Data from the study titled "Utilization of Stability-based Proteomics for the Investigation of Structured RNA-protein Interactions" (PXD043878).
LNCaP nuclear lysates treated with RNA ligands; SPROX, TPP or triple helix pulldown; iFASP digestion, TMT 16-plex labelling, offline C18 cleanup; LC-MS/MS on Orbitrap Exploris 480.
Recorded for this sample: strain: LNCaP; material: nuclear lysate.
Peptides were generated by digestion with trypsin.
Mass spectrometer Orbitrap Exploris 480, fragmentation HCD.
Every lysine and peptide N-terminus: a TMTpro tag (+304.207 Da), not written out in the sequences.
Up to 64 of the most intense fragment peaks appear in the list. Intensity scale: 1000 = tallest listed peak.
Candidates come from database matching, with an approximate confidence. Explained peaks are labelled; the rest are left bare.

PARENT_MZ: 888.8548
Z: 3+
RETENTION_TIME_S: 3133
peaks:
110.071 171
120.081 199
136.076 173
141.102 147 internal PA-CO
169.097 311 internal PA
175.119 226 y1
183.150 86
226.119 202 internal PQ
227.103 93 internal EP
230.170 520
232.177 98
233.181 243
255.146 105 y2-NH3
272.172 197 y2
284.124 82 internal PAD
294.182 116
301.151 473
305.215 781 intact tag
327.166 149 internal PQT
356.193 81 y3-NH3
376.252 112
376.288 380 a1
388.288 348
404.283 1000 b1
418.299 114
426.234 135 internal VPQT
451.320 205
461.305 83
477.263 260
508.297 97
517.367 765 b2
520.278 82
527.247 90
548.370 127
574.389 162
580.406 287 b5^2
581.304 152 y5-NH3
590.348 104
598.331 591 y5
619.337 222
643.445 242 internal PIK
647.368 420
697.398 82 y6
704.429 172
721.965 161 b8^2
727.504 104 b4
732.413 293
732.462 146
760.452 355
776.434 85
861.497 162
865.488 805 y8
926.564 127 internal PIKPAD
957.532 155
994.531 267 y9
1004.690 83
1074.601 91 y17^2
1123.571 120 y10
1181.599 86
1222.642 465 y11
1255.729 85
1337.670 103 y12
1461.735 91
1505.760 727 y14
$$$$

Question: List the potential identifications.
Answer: VLPIKPADVEEPAVPQTPR (99%)

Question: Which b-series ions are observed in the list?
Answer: b1, b2, b4, b5 and b8.

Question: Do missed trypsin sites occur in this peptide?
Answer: Zero missed sites.